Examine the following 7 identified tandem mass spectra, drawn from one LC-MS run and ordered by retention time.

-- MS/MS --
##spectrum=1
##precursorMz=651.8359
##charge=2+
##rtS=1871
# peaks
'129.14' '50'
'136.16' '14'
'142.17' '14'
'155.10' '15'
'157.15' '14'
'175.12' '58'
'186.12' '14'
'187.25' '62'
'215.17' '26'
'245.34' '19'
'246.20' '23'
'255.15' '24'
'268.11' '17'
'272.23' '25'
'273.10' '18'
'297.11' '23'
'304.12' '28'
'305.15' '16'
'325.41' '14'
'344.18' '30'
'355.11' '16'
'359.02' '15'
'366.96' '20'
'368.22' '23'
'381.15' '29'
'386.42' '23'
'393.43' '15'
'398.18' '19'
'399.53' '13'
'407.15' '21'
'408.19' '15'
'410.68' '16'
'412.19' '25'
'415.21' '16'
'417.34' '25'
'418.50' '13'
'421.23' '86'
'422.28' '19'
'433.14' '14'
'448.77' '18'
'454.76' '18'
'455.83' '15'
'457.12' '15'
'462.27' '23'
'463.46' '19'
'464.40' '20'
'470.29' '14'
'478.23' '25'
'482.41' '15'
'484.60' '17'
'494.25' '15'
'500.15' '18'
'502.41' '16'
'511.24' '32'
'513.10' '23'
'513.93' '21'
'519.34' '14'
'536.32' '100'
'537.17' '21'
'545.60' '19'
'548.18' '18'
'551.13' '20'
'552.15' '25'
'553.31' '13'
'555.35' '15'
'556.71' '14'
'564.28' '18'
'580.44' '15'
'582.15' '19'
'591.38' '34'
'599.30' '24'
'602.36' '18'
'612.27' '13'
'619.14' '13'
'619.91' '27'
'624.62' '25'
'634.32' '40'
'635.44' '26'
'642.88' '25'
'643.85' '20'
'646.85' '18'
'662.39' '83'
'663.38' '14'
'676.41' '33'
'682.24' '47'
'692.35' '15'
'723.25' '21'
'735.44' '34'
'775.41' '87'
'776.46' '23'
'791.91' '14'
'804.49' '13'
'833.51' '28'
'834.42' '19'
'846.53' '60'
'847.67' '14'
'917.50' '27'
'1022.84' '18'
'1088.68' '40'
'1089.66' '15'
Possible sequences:
1. ITGNAALAESEAR 99%
Elemental formula: C53H91N17O21
Bonds covered: 10 of 12
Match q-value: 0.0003
Interpreted peaks:
| m/z | ion |
|---|---|
| 157.15 | y1-H2O |
| 175.12 | y1 |
| 187.25 | a2 |
| 215.17 | b2 |
| 246.20 | y2 |
| 272.23 | b3 |
| 368.22 | b4-H2O |
| 386.42 | b4 |
| 462.27 | y4 |
| 591.38 | y5 |
| 642.88 | parent-H2O^2+ |
| 662.39 | y6 |
| 663.38 | y6 isotope |
| 775.41 | y7 |
| 776.46 | y7 isotope |
| 846.53 | y8 |
| 847.67 | y8 isotope |
| 917.50 | y9 |
| 1088.68 | y11 |
| 1089.66 | y11 isotope |

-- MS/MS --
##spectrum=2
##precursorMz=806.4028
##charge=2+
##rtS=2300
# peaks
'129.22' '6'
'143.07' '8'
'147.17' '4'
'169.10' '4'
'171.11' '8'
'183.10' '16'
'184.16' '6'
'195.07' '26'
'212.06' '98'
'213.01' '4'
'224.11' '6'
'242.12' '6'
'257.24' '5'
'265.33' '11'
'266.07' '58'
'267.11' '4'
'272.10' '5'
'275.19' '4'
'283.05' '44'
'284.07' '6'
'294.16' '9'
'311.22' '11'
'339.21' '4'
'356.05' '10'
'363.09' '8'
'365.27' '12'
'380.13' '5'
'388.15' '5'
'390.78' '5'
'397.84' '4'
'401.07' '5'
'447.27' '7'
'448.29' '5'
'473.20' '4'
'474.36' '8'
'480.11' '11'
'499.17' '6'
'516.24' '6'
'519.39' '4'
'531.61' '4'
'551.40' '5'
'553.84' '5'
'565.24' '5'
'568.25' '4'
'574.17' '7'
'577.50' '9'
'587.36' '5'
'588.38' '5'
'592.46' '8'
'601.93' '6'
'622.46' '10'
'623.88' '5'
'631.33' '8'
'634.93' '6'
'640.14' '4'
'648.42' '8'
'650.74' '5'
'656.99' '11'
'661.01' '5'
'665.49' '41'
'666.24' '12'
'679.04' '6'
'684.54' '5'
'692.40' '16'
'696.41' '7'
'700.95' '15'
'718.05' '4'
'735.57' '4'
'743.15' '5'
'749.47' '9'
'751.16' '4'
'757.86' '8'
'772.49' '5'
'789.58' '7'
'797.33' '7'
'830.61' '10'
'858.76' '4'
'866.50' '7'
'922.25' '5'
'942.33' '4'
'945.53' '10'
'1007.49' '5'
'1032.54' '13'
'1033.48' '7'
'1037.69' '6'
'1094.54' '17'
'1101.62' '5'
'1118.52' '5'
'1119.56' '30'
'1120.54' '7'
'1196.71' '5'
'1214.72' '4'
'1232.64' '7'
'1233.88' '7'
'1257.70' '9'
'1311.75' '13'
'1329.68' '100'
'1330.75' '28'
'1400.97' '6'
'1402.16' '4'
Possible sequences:
1. NPAPLSSDNEAGALQK 99%
Elemental formula: C67H110N20O26
Bonds covered: 12 of 15
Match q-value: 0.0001
Interpreted peaks:
| m/z | ion |
|---|---|
| 129.22 | y1-H2O |
| 147.17 | y1 |
| 195.07 | b2-NH3 |
| 212.06 | b2 |
| 257.24 | y2-H2O |
| 266.07 | b3-NH3 |
| 275.19 | y2 |
| 283.05 | b3 |
| 363.09 | b4-NH3 |
| 380.13 | b4 |
| 388.15 | y3 |
| 587.36 | y6 |
| 665.49 | y13^2+ |
| 700.95 | y14^2+ |
| 749.47 | y15^2+ |
| 830.61 | y8 |
| 945.53 | y9 |
| 1007.49 | b10-H2O |
| 1032.54 | y10 |
| 1033.48 | y10 isotope |
| 1101.62 | y11-H2O |
| 1119.56 | y11 |
| 1120.54 | y11 isotope |
| 1214.72 | y12-H2O |
| 1232.64 | y12 |
| 1311.75 | y13-H2O |
| 1329.68 | y13 |
| 1330.75 | y13 isotope |

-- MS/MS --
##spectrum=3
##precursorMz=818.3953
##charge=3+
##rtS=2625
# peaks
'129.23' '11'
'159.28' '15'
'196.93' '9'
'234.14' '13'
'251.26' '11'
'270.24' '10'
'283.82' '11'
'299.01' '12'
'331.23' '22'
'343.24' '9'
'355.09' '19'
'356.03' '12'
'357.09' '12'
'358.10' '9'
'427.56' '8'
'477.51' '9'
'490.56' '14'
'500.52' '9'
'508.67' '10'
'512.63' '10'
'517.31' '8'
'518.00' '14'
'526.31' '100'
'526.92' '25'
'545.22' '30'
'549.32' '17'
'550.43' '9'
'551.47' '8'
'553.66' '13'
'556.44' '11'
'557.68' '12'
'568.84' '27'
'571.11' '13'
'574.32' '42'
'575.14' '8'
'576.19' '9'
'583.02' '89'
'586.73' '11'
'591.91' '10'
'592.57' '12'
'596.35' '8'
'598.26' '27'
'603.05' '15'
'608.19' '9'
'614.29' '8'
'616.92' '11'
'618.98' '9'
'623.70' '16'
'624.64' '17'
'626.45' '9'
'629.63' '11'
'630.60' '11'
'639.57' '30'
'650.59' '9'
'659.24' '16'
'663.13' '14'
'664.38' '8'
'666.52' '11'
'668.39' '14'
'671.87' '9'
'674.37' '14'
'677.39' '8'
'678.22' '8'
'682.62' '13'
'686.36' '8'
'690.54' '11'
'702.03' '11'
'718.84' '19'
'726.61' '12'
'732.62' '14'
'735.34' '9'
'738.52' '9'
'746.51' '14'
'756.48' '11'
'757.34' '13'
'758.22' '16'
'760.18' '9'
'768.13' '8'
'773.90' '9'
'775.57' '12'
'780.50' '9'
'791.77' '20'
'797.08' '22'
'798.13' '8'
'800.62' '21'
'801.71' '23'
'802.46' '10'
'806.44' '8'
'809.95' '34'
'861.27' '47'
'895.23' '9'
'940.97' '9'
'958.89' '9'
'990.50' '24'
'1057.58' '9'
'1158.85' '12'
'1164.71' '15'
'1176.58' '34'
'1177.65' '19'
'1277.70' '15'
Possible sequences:
1. HLATRGDQTAIIWEGDDPNESK 99%
Elemental formula: C104H161N31O38
Bonds covered: 9 of 21
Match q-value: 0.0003
Interpreted peaks:
| m/z | ion |
|---|---|
| 159.28 | W immonium |
| 234.14 | y2 |
| 251.26 | b2 |
| 526.31 | b10^2+ |
| 574.32 | y5 |
| 575.14 | y5 isotope |
| 583.02 | b11^2+ |
| 639.57 | b12^2+ |
| 702.03 | y12^2+ |
| 732.62 | b13^2+ |
| 797.08 | b14^2+ |
| 861.27 | y8 |
| 990.50 | y9 |
| 1158.85 | y21^2+ |
| 1164.71 | b11 |
| 1176.58 | y10 |
| 1177.65 | y10 isotope |
| 1277.70 | b12 |

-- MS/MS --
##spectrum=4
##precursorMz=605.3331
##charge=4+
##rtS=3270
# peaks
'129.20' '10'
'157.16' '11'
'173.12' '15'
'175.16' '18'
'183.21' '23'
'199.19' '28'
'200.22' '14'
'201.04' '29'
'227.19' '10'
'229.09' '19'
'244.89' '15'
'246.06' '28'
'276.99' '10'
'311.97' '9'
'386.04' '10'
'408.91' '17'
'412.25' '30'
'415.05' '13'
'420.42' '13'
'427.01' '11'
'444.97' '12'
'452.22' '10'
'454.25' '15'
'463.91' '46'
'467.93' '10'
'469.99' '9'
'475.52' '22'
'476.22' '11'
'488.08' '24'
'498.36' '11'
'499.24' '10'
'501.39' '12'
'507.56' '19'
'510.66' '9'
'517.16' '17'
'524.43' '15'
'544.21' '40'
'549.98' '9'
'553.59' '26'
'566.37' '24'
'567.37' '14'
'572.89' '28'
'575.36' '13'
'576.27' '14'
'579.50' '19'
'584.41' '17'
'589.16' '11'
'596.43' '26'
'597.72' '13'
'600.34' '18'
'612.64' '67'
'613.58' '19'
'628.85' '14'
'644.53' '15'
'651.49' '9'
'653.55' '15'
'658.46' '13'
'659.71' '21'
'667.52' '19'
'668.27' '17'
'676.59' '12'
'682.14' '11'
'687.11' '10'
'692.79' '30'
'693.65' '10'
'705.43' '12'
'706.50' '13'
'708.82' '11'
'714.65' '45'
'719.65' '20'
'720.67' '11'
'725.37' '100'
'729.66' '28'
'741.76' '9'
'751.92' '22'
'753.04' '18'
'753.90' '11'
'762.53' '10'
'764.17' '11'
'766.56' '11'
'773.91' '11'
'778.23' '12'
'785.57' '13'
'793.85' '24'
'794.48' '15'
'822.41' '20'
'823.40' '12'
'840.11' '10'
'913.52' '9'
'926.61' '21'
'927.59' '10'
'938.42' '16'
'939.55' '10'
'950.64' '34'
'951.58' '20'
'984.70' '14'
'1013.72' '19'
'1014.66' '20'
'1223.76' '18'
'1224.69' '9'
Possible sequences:
1. MNPTVRPTVAQPLSPHLQIYR 99%
Elemental formula: C108H176N32O29S
Bonds covered: 8 of 20
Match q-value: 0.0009
Interpreted peaks:
| m/z | ion |
|---|---|
| 157.16 | y1-H2O |
| 175.16 | y1 |
| 229.09 | b2-NH3 |
| 246.06 | b2 |
| 463.91 | y7^2+ |
| 579.50 | y4 |
| 612.64 | y10^2+ |
| 676.59 | y11^2+ |
| 692.79 | y18^3+ or y5 |
| 725.37 | y19^3+ |
| 926.61 | y7 |
| 927.59 | y7 isotope |
| 984.70 | b18^2+ |
| 1013.72 | y8 |
| 1223.76 | y10 |
| 1224.69 | y10 isotope |

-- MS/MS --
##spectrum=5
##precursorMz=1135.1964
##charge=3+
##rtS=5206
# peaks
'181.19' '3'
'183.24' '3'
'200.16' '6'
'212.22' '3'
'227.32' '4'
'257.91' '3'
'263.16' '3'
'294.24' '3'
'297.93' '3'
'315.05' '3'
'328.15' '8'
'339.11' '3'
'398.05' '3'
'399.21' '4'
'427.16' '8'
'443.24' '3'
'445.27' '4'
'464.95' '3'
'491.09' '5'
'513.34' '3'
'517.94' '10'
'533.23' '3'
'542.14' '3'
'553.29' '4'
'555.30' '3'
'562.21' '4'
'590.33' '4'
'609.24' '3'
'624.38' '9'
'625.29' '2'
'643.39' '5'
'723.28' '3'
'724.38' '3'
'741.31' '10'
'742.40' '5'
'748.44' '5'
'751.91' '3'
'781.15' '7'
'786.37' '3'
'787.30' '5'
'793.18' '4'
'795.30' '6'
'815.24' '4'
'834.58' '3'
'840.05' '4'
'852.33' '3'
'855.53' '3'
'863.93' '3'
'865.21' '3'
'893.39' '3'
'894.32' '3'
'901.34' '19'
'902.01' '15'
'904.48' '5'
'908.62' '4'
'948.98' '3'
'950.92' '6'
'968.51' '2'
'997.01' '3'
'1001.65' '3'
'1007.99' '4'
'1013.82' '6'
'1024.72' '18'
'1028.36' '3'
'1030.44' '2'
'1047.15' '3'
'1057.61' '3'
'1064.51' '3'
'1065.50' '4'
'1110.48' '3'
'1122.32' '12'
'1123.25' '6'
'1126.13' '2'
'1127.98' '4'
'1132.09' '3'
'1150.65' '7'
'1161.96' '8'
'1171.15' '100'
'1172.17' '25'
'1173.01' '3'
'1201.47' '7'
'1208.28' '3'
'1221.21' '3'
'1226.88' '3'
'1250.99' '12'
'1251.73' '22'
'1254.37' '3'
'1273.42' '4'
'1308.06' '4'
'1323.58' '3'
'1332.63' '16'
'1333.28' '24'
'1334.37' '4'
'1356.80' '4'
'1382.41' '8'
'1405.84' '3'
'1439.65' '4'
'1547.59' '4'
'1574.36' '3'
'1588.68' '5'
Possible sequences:
1. AQDPDDVYC[+57.0215]PPVFVPDGGAAVQAFAGAAGDNRR 90%
Elemental formula: C147H219N43O49S
Bonds covered: 10 of 32
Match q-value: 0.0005
Interpreted peaks:
| m/z | ion |
|---|---|
| 200.16 | b2 |
| 315.05 | b3 |
| 445.27 | y3 |
| 517.94 | y10^2+ |
| 624.38 | b6-H2O |
| 723.28 | b7-H2O |
| 741.31 | b7 |
| 901.34 | y19^2+ |
| 904.48 | b8 |
| 1122.32 | y23^2+ |
| 1161.96 | y24-H2O^2+ or y24-NH3^2+ |
| 1250.99 | y25^2+ |
| 1332.63 | y13 |
| 1588.68 | y17 |

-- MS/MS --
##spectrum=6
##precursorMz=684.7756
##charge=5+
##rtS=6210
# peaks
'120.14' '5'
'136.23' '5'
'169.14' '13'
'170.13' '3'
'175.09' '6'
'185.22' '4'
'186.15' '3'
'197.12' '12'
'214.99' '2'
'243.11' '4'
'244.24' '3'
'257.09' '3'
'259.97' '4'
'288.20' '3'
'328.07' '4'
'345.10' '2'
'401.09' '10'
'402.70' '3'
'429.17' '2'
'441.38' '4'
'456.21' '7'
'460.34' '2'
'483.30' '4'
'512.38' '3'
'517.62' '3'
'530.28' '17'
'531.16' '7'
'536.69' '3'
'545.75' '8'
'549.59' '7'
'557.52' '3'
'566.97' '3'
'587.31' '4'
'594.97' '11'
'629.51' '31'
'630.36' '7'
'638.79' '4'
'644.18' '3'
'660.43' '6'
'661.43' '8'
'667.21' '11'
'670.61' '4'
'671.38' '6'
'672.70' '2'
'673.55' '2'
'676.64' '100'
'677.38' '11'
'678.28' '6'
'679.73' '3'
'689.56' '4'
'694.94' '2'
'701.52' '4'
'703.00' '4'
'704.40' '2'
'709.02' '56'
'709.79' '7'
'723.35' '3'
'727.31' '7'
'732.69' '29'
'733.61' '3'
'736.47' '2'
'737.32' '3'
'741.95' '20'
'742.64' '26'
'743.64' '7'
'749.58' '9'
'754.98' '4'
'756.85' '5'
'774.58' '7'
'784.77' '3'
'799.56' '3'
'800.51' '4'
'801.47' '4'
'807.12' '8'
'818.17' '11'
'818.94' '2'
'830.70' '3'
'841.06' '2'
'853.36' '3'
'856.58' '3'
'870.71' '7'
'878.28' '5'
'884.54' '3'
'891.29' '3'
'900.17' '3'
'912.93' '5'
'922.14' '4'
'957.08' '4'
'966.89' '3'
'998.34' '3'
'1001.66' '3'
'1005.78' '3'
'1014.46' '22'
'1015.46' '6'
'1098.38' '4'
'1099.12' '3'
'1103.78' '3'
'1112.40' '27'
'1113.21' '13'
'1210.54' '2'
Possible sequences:
1. LAAATDRPDRFIGIHFMNPVPVMQLVELIR 99%
Elemental formula: C155H251N43O40S2
Bonds covered: 14 of 29
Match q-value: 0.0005
Interpreted peaks:
| m/z | ion |
|---|---|
| 120.14 | F immonium |
| 185.22 | b2 |
| 288.20 | y2 |
| 401.09 | y3 |
| 530.28 | y4 |
| 531.16 | y4 isotope |
| 594.97 | b16^3+ |
| 629.51 | y5 |
| 630.36 | y5 isotope |
| 676.64 | b18^3+ |
| 709.02 | b19^3+ |
| 741.95 | b20^3+ |
| 742.64 | y6 |
| 743.64 | y6 isotope |
| 749.58 | b14^2+ |
| 818.17 | b15^2+ |
| 870.71 | y7 |
| 1001.66 | y8 |
| 1014.46 | b18^2+ |
| 1112.40 | b20^2+ |

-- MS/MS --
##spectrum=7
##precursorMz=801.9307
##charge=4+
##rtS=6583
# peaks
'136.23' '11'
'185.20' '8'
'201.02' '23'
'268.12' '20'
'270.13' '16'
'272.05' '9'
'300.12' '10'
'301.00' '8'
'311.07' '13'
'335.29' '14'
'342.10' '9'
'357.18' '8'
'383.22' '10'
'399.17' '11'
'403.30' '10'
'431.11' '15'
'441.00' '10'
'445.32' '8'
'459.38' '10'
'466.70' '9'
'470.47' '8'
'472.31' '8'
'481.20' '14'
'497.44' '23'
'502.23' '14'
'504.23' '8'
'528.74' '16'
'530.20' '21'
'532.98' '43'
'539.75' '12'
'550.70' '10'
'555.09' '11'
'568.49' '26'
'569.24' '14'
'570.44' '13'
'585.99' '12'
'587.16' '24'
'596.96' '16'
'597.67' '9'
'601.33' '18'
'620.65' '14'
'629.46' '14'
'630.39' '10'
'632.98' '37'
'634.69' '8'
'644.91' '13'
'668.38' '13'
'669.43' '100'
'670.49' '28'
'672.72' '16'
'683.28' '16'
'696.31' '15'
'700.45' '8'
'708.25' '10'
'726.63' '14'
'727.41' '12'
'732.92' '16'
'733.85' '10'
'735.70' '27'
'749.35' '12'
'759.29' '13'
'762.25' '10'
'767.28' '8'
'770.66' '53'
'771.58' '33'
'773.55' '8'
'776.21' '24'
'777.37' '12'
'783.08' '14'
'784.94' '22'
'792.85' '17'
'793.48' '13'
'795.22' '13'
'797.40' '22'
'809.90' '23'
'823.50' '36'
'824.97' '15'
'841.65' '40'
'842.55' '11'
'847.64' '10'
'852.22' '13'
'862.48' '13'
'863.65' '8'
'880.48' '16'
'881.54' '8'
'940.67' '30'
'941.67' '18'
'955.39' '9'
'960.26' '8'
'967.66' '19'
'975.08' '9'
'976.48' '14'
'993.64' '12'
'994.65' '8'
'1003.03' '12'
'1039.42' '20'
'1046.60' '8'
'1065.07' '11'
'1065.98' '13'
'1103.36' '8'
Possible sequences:
1. SPATFTAFGLAAEAESLAPGLYVVATPIGNLR 90%
Elemental formula: C147H230N36O44
Bonds covered: 13 of 31
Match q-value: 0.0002
Interpreted peaks:
| m/z | ion |
|---|---|
| 136.23 | Y immonium |
| 185.20 | b2 |
| 357.18 | b4 |
| 459.38 | y4 |
| 504.23 | b5 |
| 532.98 | b11^2+ |
| 632.98 | b13^2+ |
| 669.43 | y6 |
| 670.49 | y6 isotope |
| 767.28 | b16-H2O^2+ |
| 770.66 | y7 |
| 771.58 | y7 isotope |
| 823.50 | b8 |
| 841.65 | y8 |
| 842.55 | y8 isotope |
| 880.48 | b9 |
| 881.54 | b9 isotope |
| 940.67 | y9 |
| 941.67 | y9 isotope |
| 993.64 | b10 |
| 994.65 | b10 isotope |
| 1046.60 | b11-H2O |

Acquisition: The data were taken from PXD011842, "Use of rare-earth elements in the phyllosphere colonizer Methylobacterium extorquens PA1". The sample material stems from Methylorubrum extorquens PA1. Experimental condition: strain: PA1; material: bacterial cells. Proteins were digested with trypsin. Spectra were acquired by HCD fragmentation; the instrument was Orbitrap Fusion. MS2 resolution: low (0.5 m/z tolerance).